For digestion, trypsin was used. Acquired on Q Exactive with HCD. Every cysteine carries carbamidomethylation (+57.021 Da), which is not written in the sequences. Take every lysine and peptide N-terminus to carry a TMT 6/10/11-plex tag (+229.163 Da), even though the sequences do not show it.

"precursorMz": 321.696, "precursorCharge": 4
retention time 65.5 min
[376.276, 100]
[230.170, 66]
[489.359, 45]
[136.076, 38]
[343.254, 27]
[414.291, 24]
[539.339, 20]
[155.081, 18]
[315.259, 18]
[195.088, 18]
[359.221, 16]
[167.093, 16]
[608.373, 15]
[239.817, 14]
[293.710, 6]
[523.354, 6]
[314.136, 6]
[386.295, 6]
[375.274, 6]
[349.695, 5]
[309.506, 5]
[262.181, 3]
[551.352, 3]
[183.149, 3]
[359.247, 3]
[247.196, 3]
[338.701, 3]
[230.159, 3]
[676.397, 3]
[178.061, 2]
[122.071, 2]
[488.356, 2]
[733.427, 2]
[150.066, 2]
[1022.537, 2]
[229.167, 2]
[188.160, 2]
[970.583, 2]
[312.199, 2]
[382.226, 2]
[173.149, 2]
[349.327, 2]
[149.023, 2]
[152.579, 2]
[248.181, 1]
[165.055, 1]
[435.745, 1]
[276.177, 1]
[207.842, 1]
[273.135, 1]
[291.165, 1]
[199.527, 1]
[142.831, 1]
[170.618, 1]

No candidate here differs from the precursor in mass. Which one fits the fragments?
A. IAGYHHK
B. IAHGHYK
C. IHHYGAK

B

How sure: confident
Peak labels:
376.276 → y1+
230.170 → whole tag
136.076 → imm. Y
343.254 → b1+
414.291 → b2+
539.339 → y2+
315.259 → a1+
195.088 → internal HG
167.093 → internal HG-CO
608.373 → b4+
523.354 → a3+
386.295 → a2+
551.352 → b3+
359.247 → y1-NH3+
338.701 → y3++
676.397 → y3+
733.427 → y4+
435.745 → y5++
276.177 → b3++